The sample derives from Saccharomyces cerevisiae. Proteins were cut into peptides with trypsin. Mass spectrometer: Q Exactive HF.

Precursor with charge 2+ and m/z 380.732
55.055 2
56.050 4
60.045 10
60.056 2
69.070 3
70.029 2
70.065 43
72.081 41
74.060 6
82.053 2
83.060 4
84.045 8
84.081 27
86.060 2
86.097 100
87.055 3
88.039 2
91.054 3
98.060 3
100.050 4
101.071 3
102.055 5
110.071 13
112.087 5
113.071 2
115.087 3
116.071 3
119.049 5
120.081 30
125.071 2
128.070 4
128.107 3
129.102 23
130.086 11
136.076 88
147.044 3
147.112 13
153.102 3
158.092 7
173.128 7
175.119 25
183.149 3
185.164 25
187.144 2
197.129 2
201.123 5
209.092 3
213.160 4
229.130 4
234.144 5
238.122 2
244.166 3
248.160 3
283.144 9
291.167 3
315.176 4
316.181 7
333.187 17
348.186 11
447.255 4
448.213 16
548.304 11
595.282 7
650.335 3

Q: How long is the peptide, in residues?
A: Number of residues: 8.

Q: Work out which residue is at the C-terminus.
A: K, lysine.

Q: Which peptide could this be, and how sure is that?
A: VITVGGSK 0.99

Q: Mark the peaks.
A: 60.05 is immonium S | 72.08 is immonium V | 74.06 is immonium T | 84.08 is immonium K-NH3 | 86.10 is immonium L/I | 129.10 is y1-H2O | 130.09 is y1-NH3 | 147.11 is y1 | 185.16 is a2 | 213.16 is b2 | 234.14 is y2 | 291.17 is y3 | 348.19 is y4 | 447.26 is y5 | 548.30 is y6

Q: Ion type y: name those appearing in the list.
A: y1, y2, y3, y4, y5 and y6.